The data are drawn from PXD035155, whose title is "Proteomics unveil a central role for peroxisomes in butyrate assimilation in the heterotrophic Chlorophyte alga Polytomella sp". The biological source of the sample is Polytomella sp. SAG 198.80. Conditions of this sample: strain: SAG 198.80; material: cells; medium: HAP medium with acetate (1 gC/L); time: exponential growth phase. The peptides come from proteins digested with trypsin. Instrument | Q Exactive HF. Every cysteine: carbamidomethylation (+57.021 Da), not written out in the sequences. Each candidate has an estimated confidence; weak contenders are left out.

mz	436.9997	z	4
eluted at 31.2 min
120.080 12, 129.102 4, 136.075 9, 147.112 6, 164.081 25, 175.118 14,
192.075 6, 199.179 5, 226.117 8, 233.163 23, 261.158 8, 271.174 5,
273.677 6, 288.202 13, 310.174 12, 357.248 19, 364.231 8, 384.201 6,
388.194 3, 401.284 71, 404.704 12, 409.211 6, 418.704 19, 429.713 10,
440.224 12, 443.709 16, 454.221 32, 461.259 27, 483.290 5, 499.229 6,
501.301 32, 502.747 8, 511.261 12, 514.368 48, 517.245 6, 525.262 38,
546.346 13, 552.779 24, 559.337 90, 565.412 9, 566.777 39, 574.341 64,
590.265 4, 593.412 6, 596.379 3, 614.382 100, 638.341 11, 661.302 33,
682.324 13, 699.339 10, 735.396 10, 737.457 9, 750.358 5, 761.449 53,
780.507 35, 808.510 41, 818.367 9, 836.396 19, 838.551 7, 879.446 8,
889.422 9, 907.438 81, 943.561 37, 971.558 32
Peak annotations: 120.080 [Imm-F], 175.118 [y1], 271.174 [y2-NH3], 288.202 [y2], 384.201 [b3], 401.284 [y3], 418.704 [b7^2], 454.221 [b8^2], 499.229 [b4], 502.747 [b9^2], 514.368 [y4], 566.777 [b10^2], 699.339 [b6], 836.396 [b7], 838.551 [y7], 879.446 [a8], 889.422 [b8-H2O], 907.438 [b8]
ID: VFHDISHAPQVLLLR (99%)
Molecular formula: C81H129N23O20
Theoretical neutral mass: 1743.9784 Da
Precursor error: -5.0 ppm